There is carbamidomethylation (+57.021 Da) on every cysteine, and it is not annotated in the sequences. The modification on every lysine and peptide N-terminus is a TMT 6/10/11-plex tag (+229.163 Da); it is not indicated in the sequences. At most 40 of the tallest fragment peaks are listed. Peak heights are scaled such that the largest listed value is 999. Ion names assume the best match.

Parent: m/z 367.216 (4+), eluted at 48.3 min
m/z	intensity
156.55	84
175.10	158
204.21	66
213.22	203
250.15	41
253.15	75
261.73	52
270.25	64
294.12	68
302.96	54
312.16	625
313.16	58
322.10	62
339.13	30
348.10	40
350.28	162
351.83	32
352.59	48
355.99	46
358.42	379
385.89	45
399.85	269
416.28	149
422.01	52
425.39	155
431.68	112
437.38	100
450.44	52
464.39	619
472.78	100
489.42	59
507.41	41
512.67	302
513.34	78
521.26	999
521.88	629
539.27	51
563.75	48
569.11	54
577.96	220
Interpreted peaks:
- y2^2, 156.55
- y1, 175.10
- y3^2, 213.22
- y2, 312.16
- b4^2, 350.28
- b5^2, 399.85
- y3, 425.39
- b6^2, 464.39
- b7^2 or y4-H2O, 521.26
- y4, 539.27
- b8^2, 577.96
Best candidate: LRAEVENLHR
ID confidence: secure, 99%
Lower-ranked matches: n/a
Modified residues: only the fixed ones; Monoisotopic mass: 1464.8364 Da; Cleavages seen: 6 of 9; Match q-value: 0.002; Protein match: Myelin-oligodendrocyte glycoprotein (Mog, Q61885); Position in protein: 185-194; Species: Mus musculus

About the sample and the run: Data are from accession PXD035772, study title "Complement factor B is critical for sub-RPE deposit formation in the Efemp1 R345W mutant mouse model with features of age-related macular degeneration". Derived from Mus musculus. Enzyme: trypsin. Tandem mass spectra were obtained on Orbitrap Fusion Lumos by means of CID fragmentation. Fragment masses are of low resolution, good to about 0.5 m/z.